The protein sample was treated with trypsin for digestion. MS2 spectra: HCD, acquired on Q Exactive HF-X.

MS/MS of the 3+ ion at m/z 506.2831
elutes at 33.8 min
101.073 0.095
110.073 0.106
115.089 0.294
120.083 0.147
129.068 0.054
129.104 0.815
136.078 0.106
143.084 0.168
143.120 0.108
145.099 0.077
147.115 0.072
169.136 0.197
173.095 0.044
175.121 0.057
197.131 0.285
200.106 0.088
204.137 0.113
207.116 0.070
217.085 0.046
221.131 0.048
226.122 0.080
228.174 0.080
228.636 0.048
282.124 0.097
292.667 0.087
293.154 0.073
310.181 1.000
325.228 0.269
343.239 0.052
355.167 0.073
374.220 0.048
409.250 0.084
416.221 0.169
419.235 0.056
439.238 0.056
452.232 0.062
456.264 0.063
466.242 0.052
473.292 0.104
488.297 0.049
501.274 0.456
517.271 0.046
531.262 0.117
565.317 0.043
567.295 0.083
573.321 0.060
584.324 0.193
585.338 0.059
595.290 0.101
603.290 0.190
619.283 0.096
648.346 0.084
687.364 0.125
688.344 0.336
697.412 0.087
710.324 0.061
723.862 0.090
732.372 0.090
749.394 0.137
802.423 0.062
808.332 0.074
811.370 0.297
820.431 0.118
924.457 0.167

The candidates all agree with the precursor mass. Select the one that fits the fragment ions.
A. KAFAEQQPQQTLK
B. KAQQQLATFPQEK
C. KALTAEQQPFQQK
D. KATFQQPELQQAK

Select B (KAQQQLATFPQEK).

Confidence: confident, 99%
Fragment assignments: 101.07 -> Q immonium, 120.08 -> F immonium, 129.10 -> y1-H2O, 147.12 -> y1, 228.64 -> b4++, 292.67 -> b5++, 439.24 -> b4-NH3, 456.26 -> b4, 501.27 -> y4, 567.30 -> b5-NH3, 584.32 -> b5, 648.35 -> y5, 697.41 -> b6, 732.37 -> y6-NH3, 749.39 -> y6, 802.42 -> y7-H2O, 820.43 -> y7
Likely interfering peptide: AAGIGSHITDEQYR [z=3] - 143.08 -> b2, 175.12 -> y1, 200.11 -> b3, 595.29 -> y4, 710.32 -> y5, 811.37 -> y6, 924.46 -> y7